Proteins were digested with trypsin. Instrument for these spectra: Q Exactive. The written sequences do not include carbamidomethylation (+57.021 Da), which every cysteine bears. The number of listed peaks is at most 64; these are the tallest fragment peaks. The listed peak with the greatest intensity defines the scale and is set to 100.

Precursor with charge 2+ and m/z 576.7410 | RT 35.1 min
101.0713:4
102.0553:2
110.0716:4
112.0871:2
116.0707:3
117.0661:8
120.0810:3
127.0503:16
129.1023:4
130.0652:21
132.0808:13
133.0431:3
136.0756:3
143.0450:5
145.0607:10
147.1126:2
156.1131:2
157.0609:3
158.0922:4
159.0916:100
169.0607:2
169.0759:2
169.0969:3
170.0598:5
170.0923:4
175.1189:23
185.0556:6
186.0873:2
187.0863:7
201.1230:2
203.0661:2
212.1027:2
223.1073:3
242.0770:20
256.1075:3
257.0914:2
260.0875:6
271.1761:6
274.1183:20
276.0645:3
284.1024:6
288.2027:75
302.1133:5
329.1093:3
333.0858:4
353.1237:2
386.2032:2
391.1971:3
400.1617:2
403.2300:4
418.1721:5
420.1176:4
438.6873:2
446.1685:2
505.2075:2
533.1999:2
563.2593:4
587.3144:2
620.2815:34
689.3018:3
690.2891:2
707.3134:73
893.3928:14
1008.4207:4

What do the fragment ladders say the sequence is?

With a charge of 2+, the precursor at m/z 576.7410 amounts to 1151.467 Da as a neutral molecule.

y series, reading in from the C-terminus, initial value water plus a proton (19.018):
y1 175.1189: +156.1011 = R
y2 288.2027: +113.0838 = L/I
y3 403.2300: +115.0273 = D
y4 563.2593: +160.0293 = C(+57.02)
y5 620.2815: +57.0222 = G
y6 707.3134: +87.0319 = S
y7 893.3928: +186.0794 = W
y8 1008.4207: +115.0279 = D
Subtract the last y ion from the whole peptide (MH+): 144.05 = a gap that fits G + S (order open)

b ladder (N-terminus first), start = proton (1.007):
b2 145.0607: +144.0534 = a gap that fits G + S (order open)
b3 260.0875: +115.0268 = D
b4 446.1685: +186.0810 = W
b5 533.1999: +87.0314 = S

These singly charged ions give only part of the sequence: (144.0534 Da)DWSGCDLR. L stands for leucine or isoleucine, which have the same mass.

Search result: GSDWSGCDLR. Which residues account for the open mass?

The gap of 144.0534 is GS, calculated 144.053.
Its calculated mass is 1151.467 Da, and the precursor gives 1151.467.

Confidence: 99%
Interpreted peaks: 175.1189 -> y1 +R, 288.2027 -> y2 +L, 403.2300 -> y3 +D, 563.2593 -> y4 +C, 620.2815 -> y5 +G, 707.3134 -> y6 +S, 893.3928 -> y7 +W, 1008.4207 -> y8 +D, 145.0607 -> b2 +GS, 260.0875 -> b3 +D, 446.1685 -> b4 +W, 533.1999 -> b5 +S, 158.0922 -> y1-NH3, 271.1761 -> y2-NH3, 386.2032 -> y3-NH3, 689.3018 -> y6-H2O, 690.2891 -> y6-NH3, 438.6873 -> y7-NH3++, 127.0503 -> b2-H2O, 242.0770 -> b3-H2O, 117.0661 -> a2, 418.1721 -> a4, 505.2075 -> a5, 185.0556 -> int(SD-H2O), 203.0661 -> int(SD), 256.1075 -> int(WS-H2O), 274.1183 -> int(WS), 276.0645 -> int(CD), 302.1133 -> int(DW), 333.0858 -> int(GCD), 420.1176 -> int(SGCD), 112.0871 -> imm R-NH3, 133.0431 -> imm C(cam), 159.0916 -> imm W